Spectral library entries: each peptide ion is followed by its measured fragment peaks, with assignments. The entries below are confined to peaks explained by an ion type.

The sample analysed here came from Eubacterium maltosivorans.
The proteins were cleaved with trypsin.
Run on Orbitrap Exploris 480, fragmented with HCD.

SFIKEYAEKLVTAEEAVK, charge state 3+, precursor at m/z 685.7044
[102.055, 10%] imm(E)
[120.081, 26%] imm(F)
[129.102, 100%] y1-H2O
[130.086, 11%] y1-NH3
[147.113, 21%] y1
[173.130, 6%] VT-CO internal
[201.087, 6%] AE internal
[201.124, 6%] VT internal
[207.113, 60%] a2
[235.108, 47%] b2
[242.185, 8%] IK internal
[246.180, 7%] y2
[302.134, 6%] TAE internal
[317.217, 12%] y3
[348.192, 8%] b3
[446.264, 5%] y4
[544.323, 9%] y10^2
[575.302, 15%] y5
[587.319, 6%] b5-H2O
[596.325, 17%] b10-H2O^2
[605.326, 39%] b5
[646.340, 18%] y6
[654.861, 8%] b11^2
[725.893, 10%] y13^2
[747.386, 92%] y7
[768.396, 11%] b6
[781.407, 8%] y14-H2O^2
[790.417, 17%] y14^2
[839.431, 16%] b7
[846.456, 74%] y8
[854.461, 27%] y15^2
[869.950, 7%] b15^2
[910.995, 20%] y16^2
[959.540, 39%] y9
[968.476, 27%] b8
[1096.561, 9%] b9
Confidence in the match: 99%